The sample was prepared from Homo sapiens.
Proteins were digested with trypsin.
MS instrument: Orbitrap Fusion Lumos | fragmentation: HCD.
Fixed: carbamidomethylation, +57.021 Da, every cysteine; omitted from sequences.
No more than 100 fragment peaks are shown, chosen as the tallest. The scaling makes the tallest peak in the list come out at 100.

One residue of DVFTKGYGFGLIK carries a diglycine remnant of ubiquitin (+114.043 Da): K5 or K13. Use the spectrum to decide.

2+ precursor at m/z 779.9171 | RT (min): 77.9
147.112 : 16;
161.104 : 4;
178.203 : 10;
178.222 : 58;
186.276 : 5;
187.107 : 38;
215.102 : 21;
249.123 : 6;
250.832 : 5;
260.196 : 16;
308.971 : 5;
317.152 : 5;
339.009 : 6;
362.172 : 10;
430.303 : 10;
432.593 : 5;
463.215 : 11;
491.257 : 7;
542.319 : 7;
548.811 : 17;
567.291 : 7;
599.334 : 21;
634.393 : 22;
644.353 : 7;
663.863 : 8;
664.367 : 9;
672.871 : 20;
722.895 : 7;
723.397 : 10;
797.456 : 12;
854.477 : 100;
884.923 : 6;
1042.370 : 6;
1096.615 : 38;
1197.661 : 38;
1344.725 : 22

K5 fits y2 at 260.196, y6 at 634.393 and y8 at 854.477; the alternative, K13, fails to. The modification sits at K5, so the peptide is DVFTK(+114.04)GYGFGLIK.

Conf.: secure
Peak identities: 147.112 = y1, 187.107 = a2, 215.102 = b2, 249.123 = internal FT, 260.196 = y2, 362.172 = b3, 430.303 = y4, 463.215 = b4, 491.257 = internal FTK(+114.04), 548.811 = y9(2+), 599.334 = y10(2+), 634.393 = y6, 663.863 = y11-H2O(2+), 664.367 = y11-H2O(2+) iso1, 672.871 = y11(2+), 797.456 = y7, 854.477 = y8, 1096.615 = y9, 1197.661 = y10, 1344.725 = y11